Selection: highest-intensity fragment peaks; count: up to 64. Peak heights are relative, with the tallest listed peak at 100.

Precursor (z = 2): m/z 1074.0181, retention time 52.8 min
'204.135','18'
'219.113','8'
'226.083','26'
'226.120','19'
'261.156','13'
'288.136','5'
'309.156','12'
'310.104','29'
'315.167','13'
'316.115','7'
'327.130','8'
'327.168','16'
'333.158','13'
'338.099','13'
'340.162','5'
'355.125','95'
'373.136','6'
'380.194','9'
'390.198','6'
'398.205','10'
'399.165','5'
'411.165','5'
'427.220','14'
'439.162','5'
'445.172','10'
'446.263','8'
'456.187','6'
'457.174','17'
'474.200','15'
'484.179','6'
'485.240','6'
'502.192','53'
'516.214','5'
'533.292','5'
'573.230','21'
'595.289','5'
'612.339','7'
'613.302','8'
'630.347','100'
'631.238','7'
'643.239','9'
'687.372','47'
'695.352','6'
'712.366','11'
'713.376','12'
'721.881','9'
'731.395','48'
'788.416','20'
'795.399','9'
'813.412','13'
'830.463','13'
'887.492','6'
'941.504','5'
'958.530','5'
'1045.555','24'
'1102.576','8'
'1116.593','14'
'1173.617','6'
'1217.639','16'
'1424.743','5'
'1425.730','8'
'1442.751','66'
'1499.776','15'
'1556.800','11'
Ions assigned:
- 204.135: y2
- 219.113: int FA
- 226.083: b2-H2O
- 226.120: int PQ
- 309.156: int PQT-H2O
- 315.167: y3-H2O
- 327.168: int PQT
- 333.158: int FAN
- 340.162: int NPQ
- 355.125: b3-H2O
- 373.136: b3
- 398.205: int PQTA
- 427.220: int PSLE
- 446.263: y4
- 485.240: int PQTAS
- 502.192: b4-H2O
- 533.292: y5
- 573.230: b5-H2O
- 612.339: y6-H2O
- 630.347: y6
- 721.881: y14(2+)
- 731.395: y7
- 830.463: y8
- 941.504: y9-NH3
- 958.530: y9
- 1045.555: y10
- 1116.593: y11
- 1217.639: y12
- 1424.743: y14-H2O
- 1425.730: y14-NH3
- 1442.751: y14
- 1556.800: y15
Potential peptides: {"[Carbamidomethyl]-EGEFANPQTASQVTPSLEGK": "40%"}
Measured neutral mass: 2146.022 Da

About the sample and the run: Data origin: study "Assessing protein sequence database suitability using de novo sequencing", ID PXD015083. Sample details: organism: Leucoraja erinacea (little skate); material: ampullae of Lorenzini hydrogel; extract: tryptic digest, MCX solid phase extraction. Digest: trypsin. Peptide fragmentation: HCD.